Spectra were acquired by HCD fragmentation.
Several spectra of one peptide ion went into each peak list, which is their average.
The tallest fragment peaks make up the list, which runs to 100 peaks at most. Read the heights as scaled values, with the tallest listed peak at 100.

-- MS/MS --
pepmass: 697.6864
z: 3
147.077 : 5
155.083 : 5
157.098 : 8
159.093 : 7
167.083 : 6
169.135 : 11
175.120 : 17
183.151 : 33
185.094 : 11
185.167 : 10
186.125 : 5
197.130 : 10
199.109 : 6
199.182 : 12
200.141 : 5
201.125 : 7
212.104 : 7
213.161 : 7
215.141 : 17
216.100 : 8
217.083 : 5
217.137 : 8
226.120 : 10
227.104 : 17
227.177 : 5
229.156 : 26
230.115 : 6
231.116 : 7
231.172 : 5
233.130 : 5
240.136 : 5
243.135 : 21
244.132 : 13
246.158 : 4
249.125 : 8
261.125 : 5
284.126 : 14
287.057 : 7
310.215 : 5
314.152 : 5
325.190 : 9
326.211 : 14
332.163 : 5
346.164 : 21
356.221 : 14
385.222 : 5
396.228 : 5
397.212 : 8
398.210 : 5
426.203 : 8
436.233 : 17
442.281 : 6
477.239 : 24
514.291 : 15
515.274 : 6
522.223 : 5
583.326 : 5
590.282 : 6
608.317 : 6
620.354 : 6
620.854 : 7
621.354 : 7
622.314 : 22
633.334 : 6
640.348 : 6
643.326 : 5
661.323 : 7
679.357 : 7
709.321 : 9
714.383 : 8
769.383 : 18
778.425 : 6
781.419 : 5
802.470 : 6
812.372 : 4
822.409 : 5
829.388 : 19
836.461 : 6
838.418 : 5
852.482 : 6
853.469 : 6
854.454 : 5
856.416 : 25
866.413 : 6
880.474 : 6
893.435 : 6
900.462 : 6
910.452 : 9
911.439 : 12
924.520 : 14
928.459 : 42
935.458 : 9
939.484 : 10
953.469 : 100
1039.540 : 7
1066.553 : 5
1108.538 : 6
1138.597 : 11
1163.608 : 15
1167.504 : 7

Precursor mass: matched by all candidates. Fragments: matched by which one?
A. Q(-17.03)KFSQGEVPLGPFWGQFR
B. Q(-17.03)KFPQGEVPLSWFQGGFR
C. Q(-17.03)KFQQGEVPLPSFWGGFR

C
Matched ions (b and y): 2 for A, 3 for B and 14 for C.

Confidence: almost certain, 99%
Annotated peaks: immonium W = 159.093, y1 = 175.120, b2 = 240.136, int(VPL) = 310.215, int(QQG) = 314.152, int(PSF) = 332.163, y4 = 436.233, y8++ = 477.239, y5 = 622.314, b5 = 643.326, y6 = 769.383, b7 = 829.388, y7 = 856.416, a8 = 900.462, b8-H2O = 910.452, b8-NH3 = 911.439, b8 = 928.459, y8-H2O = 935.458, y8 = 953.469, y9 = 1066.553, b10 = 1138.597, y10 = 1163.608